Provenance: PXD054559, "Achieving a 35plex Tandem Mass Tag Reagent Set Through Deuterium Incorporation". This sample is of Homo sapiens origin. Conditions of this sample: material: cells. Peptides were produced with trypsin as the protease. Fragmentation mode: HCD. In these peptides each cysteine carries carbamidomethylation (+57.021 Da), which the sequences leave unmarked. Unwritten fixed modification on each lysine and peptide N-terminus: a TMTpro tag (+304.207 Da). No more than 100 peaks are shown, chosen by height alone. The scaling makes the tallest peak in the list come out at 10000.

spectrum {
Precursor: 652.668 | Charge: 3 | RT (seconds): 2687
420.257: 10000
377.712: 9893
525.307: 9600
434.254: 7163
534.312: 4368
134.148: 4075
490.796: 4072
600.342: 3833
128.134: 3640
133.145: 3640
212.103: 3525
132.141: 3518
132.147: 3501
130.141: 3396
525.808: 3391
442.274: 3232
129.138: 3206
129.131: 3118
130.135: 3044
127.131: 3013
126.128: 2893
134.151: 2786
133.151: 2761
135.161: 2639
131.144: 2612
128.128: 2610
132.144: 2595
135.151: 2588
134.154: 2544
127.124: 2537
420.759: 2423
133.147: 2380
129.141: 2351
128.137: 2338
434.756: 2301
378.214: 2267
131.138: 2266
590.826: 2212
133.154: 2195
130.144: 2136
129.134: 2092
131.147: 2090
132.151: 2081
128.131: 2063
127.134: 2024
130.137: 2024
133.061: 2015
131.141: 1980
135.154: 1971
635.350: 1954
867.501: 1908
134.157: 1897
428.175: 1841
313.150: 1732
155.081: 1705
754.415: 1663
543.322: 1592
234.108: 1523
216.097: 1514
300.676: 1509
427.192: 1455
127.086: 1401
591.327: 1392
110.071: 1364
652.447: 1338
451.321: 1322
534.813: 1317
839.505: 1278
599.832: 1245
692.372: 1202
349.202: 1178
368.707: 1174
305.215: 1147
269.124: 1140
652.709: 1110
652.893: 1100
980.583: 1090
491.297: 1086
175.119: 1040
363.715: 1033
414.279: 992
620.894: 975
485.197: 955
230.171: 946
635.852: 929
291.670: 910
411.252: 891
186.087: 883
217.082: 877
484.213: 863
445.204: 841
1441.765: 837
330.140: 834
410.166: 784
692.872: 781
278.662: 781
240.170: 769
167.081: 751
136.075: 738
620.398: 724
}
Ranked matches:
1) HTGPGILSMANAGPNTN, 99%
PTMs: only the fixed ones; Chemical formula: C76[13C]7H135N23[15N]2O27S; Monoisotopic mass: 1954.9855 Da; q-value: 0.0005; Species: Homo sapiens
Explained peaks: Imm-H 110.071, tag reporter 126.128, internal GP-CO 127.086, tag reporter 127.124, tag reporter 127.131, tag reporter 127.134, tag reporter 128.128, tag reporter 128.131, tag reporter 128.134, tag reporter 128.137, tag reporter 129.131, tag reporter 129.134, tag reporter 129.138, tag reporter 129.141, tag reporter 130.135, tag reporter 130.137, tag reporter 130.141, tag reporter 130.144, tag reporter 131.138, tag reporter 131.141, tag reporter 131.144, tag reporter 131.147, tag reporter 132.141, tag reporter 132.144, tag reporter 132.147, tag reporter 132.151, tag reporter 133.145, tag reporter 133.147, tag reporter 133.151, tag reporter 133.154, tag reporter 134.148, tag reporter 134.151, tag reporter 134.154, tag reporter 134.157, tag reporter 135.151, tag reporter 135.154, tag reporter 135.161, internal GP 155.081, internal AN 186.087, internal PN 212.103, y2-H2O 216.097, y2-NH3 217.082, y2 234.108, internal GPN 269.124, b3-H2O++ 291.670, b3++ 300.676, tag ion 305.215, internal PNT 313.150, y3-H2O 330.140, b4++ 349.202, b5-H2O++ 368.707, b5++ 377.712, b5++ isotope 378.214, a1 414.279, y4-H2O 427.192, y4-NH3 428.175, b6++ 434.254, b6++ isotope 434.756, b1 442.274, y4 445.204, y5-H2O 484.213, y5-NH3 485.197, b7++ 490.796, b7++ isotope 491.297, b2-H2O 525.307, b8++ 534.312, b8++ isotope 534.813, b2 543.322, b9-H2O++ 590.826, b9-H2O++ isotope 591.327, b9++ 599.832, b3 600.342, b10++ 635.350, b10++ isotope 635.852, b11++ 692.372, b11++ isotope 692.872, b5 754.415, a6 839.505, b6 867.501, b7 980.583